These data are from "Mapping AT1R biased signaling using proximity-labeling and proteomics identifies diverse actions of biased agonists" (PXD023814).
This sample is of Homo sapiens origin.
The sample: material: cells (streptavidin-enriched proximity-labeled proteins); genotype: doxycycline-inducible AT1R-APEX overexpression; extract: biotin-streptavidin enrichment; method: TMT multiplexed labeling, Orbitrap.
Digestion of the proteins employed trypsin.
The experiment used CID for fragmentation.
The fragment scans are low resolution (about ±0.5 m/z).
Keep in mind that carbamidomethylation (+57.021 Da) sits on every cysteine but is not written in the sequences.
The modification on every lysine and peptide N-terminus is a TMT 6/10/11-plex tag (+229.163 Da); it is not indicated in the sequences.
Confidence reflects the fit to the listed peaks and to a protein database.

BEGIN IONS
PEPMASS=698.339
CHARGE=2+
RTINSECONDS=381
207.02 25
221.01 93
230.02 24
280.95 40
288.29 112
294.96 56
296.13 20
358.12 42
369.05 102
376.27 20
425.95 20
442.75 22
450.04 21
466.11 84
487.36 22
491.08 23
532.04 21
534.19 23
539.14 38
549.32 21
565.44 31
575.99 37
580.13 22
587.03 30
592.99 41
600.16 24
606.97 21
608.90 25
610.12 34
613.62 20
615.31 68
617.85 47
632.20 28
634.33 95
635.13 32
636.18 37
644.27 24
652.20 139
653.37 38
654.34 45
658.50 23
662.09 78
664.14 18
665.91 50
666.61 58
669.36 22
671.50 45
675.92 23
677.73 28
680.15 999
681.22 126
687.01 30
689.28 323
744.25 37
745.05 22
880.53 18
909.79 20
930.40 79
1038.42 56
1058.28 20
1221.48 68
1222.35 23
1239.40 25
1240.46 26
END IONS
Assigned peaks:
- y3, 466.11
- y5, 652.20
- y8, 1038.42
- b1, 358.12
- b3, 615.31
- b4, 744.25
- b6, 930.40
- b8, 1221.48
- y5-H2O, 634.33
- precursor-H2O²⁺, 689.28
- y5+i, 653.37
- b8+i, 1222.35
Peptide: QEQEGEQYR (99%)
Calculated monoisotopic mass: 1394.6629 Da
Explained intensity: 27%
Bonds covered: 5 of 8
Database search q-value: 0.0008
Organism: Homo sapiens
Residues whose order the peaks leave open: E2-Q3, G5-E6, Q7-Y8